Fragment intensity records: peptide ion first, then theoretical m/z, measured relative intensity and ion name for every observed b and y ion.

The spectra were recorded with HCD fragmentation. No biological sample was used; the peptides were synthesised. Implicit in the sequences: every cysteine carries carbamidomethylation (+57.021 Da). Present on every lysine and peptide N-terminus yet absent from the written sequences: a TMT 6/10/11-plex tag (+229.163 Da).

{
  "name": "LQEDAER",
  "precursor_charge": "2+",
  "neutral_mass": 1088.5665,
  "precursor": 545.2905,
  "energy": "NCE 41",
  "peak_list": [[175.119,100,"y1"],[304.162,5,"y2"],[343.254,26,"b1"],[375.199,72,"y3"],[471.313,25,"b2"],[490.226,14,"y4"],[600.355,16,"b3"],[619.268,6,"y5"],[715.382,78,"b4"],[747.327,11,"y6"],[786.419,20,"b5"]]
}

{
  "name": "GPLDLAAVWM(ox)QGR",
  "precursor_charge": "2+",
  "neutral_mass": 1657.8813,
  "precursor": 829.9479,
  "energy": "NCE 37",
  "peak_list": [[175.119,16,"y1"],[232.140,6,"y2"],[287.192,39,"b1"],[360.199,9,"y3"],[384.244,4,"b2"],[497.328,11,"b3"],[507.234,2,"y4"],[612.355,100,"b4"],[693.314,3,"y5"],[725.440,19,"b5"],[792.382,1,"y6"],[796.477,29,"b6"],[863.419,2,"y7"],[867.514,52,"b7"],[934.456,3,"y8"],[966.582,53,"b8"],[1047.540,9,"y9"],[1152.661,9,"b9"],[1162.567,2,"y10"],[1372.704,2,"y12"],[1484.777,2,"b12"]]
}

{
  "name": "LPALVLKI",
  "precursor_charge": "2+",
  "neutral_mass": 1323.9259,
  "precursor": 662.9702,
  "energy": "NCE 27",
  "peak_list": [[343.254,100,"b1"],[440.307,1,"b2"],[489.360,6,"y2"],[491.847,9,"y7 2+"],[511.344,3,"b3"],[597.423,21,"b7 2+"],[602.444,9,"y3"],[624.428,5,"b4"],[701.512,6,"y4"],[723.497,6,"b5"],[814.596,2,"y5"],[836.581,3,"b6"],[982.686,62,"y7"]]
}

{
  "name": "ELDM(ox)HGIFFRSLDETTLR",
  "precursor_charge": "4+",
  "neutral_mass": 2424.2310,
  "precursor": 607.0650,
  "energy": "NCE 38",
  "peak_list": [[175.119,21,"y1"],[288.203,2,"y2"],[359.213,12,"b1"],[389.251,3,"y3"],[436.213,7,"b5 2+"],[464.723,11,"b6 2+"],[472.297,9,"b2"],[490.298,10,"y4"],[521.265,3,"b7 2+"],[545.796,2,"y9 2+"],[564.631,23,"b12 3+"],[587.324,97,"b3"],[594.800,2,"b8 2+"],[602.973,2,"b13 3+"],[613.645,3,"y15 3+"],[619.341,31,"y5"],[692.865,35,"y11 2+"],[734.368,23,"y6"],[749.407,22,"y12 2+"],[777.917,100,"y13 2+"],[846.447,12,"y14 2+"],[847.452,8,"y7"],[934.484,7,"y8"]]
}